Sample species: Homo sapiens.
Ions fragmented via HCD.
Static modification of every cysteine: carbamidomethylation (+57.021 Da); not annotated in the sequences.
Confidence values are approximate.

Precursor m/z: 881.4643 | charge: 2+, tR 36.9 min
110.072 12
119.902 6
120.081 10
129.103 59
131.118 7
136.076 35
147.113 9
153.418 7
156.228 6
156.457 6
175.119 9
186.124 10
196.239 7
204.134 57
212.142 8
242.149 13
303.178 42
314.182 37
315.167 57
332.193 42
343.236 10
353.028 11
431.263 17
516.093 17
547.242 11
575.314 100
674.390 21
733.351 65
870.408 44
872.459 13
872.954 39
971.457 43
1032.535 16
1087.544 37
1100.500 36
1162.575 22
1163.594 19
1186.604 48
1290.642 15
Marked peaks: 147.11 is y1+ +K, 204.13 is y2+ +G, 332.19 is y3+ +Q, 431.26 is y4+ +V, 575.31 is y6+ +GS, 674.39 is y7+ +V, 1162.58 is y11+, 1290.64 is y12+ +Q, 343.24 is b3+ +KTL, 1087.54 is b9+, 1186.60 is b10+ +V, 129.10 is y1-H2O+, 186.12 is y2-H2O+, 314.18 is y3-H2O+, 315.17 is y3-NH3+, 212.14 is b2-H2O+, 971.46 is b8-NH3+, 872.46 is p-NH3++, 242.15 is int(LQ), 872.95 is p-NH3++ isotope
Peptide: KTLQQMEEVVGSVQGK isolated at M+1 (probable, 90%)
Modified residues: none | Molecular formula: C74H129N21O26S | Calculated monoisotopic mass: 1759.9138 Da | Bonds covered: 9 of 15 | Measured neutral mass: 1760.914 Da (M+1 peak) | Residues whose order the peaks leave open: K1-L3, M6-V9, G11-S12